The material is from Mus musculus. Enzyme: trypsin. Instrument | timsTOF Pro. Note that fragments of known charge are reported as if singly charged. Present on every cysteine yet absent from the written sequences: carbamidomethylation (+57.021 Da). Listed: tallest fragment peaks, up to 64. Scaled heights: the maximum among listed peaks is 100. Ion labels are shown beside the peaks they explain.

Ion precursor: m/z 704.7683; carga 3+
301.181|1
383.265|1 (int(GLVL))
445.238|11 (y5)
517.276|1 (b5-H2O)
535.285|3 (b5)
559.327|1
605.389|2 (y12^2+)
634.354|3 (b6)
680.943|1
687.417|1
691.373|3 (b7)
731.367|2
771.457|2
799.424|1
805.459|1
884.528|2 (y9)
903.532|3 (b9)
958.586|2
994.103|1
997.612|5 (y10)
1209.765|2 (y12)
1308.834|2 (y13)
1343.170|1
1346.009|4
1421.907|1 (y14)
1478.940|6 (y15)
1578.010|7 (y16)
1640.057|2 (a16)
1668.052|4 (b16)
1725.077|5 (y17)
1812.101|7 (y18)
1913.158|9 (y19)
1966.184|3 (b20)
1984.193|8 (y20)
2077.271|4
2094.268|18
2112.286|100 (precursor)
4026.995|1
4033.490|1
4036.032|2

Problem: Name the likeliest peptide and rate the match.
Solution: KATSFVGLVLVLLRGLPGSGK
ID confidence: 99%